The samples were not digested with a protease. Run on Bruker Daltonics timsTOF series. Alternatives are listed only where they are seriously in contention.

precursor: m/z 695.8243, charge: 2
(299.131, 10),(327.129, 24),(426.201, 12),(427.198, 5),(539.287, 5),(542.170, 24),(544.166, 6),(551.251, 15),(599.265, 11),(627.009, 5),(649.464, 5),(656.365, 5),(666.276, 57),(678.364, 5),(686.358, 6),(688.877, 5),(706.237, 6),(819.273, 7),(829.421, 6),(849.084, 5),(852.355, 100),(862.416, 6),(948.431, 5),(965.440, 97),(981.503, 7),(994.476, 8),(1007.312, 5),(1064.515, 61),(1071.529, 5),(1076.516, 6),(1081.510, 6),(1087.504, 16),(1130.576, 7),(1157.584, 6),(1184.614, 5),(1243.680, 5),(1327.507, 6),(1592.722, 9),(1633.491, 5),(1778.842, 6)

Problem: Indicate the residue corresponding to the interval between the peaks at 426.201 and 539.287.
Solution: The residue mass of leucine or isoleucine (L/I) is 113.084, which matches the gap of 113.086.

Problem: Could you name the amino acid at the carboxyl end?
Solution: Phenylalanine, written F.

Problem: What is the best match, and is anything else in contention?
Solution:
- YYVLWDDNRF (99%)

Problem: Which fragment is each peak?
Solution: 299.13 (a2) | 327.13 (b2) | 426.20 (b3) | 427.20 (b3 13C) | 539.29 (b4) | 551.25 (y4) | 666.28 (y5) | 852.36 (y6) | 948.43 (y7-NH3) | 965.44 (y7) | 1064.52 (y8)

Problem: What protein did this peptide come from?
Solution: Protein argonaute-1 (AGO1, Q9UL18), residues 763 to 772.

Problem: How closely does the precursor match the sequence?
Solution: Expected m/z 695.8250; deviation -0.9 ppm.

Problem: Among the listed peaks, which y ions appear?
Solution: y4, y5, y6, y7 and y8.

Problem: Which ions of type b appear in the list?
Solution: b2, b3 and b4.